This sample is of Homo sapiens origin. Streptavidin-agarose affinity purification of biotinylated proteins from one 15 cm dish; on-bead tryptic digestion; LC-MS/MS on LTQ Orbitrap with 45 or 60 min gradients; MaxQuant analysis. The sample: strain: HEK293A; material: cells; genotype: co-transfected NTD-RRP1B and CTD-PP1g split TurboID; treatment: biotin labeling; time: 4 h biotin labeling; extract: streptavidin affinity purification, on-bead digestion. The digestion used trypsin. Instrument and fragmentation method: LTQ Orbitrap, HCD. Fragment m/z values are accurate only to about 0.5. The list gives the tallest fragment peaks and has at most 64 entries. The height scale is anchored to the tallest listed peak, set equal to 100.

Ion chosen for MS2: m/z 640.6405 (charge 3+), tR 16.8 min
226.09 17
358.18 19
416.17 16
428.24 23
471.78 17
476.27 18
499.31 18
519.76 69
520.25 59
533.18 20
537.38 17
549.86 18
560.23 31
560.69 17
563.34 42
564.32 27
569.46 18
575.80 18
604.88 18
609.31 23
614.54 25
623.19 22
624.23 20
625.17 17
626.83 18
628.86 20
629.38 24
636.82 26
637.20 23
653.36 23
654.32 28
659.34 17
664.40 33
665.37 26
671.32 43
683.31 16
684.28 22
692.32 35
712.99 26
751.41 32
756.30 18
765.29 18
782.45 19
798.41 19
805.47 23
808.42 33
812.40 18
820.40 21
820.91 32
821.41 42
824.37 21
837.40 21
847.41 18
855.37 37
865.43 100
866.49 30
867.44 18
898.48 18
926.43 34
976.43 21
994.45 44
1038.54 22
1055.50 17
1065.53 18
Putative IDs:
1. GN(deam)SRPGTPSAEGGSTSSTLR: low
2. GNSR(cit)PGTPSAEGGSTSSTLR: very low
Protein match: General transcription factor IIF subunit 1 (GTF2F1, P35269)
Protein's organism: Homo sapiens
Observed mass: 1918.900 Da
Peak annotations for the leading candidate:
416.17  b4+
428.24  b9++
476.27  y4+
533.18  y11++
563.34  y5+
628.86  b14++
654.32  b7-NH3+
664.40  y6+
671.32  b7+
751.41  y7+
808.42  y8+
837.40  b9-H2O+
847.41  y9-H2O+
855.37  b9+
865.43  y9+
866.49  y9+ isotope
926.43  b10+
994.45  y10+
1055.50  b11+
1065.53  y11+